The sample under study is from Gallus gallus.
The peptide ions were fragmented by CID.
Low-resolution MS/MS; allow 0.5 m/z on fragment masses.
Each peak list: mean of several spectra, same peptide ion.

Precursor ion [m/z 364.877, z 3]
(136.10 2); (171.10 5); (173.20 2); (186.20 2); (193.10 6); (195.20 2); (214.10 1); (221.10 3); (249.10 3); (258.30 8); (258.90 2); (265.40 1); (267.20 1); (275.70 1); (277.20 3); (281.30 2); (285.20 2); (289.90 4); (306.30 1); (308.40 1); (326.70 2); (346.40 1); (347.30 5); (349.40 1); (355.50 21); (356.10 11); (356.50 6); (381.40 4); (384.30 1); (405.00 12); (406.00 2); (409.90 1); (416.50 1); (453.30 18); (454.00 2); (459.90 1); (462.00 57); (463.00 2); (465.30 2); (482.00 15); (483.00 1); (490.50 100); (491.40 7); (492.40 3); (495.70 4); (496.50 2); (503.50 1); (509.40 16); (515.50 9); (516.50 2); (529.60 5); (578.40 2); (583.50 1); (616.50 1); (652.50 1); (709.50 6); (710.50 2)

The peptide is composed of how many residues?
Residues: 11.

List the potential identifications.
LGNVGHPASIK (confident, 99%)

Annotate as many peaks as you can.
490.50 is y10^2; 462.00 is y9^2; 355.50 is y7^2; 405.00 is y8^2; 515.50 is y5; 258.30 is y5^2; 709.50 is y7; 347.30 is y3; 171.10 is b2; 289.90 is b6^2; 285.20 is b3; 578.40 is b6; 516.50 is y5 iso1; 710.50 is y7 iso1

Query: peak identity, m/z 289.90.
m/z 289.90 is due to b6^2, that is, the first 6 residues (LGNVGH), charge 2+.

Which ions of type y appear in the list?
y3, y5, y7, y8, y9 and y10.

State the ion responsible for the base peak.
Identity of m/z 490.50: y10^2 - the last 10 residues (GNVGHPASIK), charge 2+.

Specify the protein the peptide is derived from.
Vitellogenin-1 (VTG1, P87498), residues 484 to 494.